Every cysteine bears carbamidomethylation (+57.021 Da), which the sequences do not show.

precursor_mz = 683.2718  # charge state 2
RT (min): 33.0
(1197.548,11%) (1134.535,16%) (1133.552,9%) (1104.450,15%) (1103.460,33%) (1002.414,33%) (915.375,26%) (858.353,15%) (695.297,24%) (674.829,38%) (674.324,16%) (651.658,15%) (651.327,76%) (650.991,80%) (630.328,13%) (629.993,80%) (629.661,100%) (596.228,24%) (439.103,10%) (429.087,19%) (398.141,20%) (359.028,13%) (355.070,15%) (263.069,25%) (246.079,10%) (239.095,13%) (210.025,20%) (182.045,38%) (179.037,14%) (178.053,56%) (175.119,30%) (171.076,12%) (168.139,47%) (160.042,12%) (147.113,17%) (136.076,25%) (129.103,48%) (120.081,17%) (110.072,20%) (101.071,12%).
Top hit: DM[Oxidation]TSGYVCTCR, firm
Calculated mass: 1364.5159 Da; Backbone bonds with an ion: 7 of 10; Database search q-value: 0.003; Species: Homo sapiens
Peak assignments: 136.076 = Y immonium; 175.119 = y1; 263.069 = b2; 596.228 = y4; 695.297 = y5; 858.353 = y6; 915.375 = y7; 1002.414 = y8; 1103.460 = y9

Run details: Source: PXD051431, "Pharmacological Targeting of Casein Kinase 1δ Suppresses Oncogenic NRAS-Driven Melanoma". Species sampled: Homo sapiens. Proteins were digested with trypsin. Fragmentation was carried out by HCD, with Q Exactive as the instrument.